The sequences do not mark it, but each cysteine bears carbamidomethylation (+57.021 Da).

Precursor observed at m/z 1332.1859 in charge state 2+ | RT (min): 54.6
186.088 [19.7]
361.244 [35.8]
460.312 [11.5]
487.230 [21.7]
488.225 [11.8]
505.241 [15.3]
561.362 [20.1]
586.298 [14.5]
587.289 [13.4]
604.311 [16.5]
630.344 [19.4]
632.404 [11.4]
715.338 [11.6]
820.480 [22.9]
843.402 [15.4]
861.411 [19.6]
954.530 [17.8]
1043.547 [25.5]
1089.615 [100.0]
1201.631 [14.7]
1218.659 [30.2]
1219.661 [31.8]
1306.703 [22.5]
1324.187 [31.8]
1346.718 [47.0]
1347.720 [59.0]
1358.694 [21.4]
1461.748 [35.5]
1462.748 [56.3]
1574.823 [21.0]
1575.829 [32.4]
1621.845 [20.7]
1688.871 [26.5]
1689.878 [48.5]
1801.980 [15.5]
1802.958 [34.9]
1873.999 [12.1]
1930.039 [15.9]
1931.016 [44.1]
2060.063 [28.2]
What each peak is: 361.244 is y3 +TIK, 460.312 is y4 +V, 561.362 is y5 +T, 632.404 is y6 +A, 820.480 is y8 +ST, 1089.615 is y11 +PTA, 1218.659 is y12 +E, 1346.718 is y14 +GA, 1461.748 is y15 +D, 1574.823 is y16 +L, 1688.871 is y17 +N, 186.088 is b2 +GQ, 505.241 is b5 +FTA, 604.311 is b6 +V, 861.411 is b9 +EGA, 1201.631 is b12 +LNL, 487.230 is b5-18, 586.298 is b6-18, 587.289 is b6-17, 715.338 is b7-18, 843.402 is b9-18, 1219.661 is y12 M+1, 1347.720 is y14 M+1, 1462.748 is y15 M+1, 1575.829 is y16 M+1, 1689.878 is y17 M+1
Matches:
1. GQFTAVEGALNLDGAEPTASTATVTIK as its M+1 isotope: high
Formula: C115H188N30O42
Theoretical neutral mass: 2661.3497 Da
Explained intensity: 70%
Cleavages seen: 15 of 26
Measured neutral mass: 2662.357 Da (M+1 peak)

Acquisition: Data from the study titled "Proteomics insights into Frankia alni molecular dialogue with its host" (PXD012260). Material from Frankia alni ACN14a was analysed. Experimental condition: strain: ACN14a. Cleaved with trypsin. Instrument of acquisition: Q Exactive.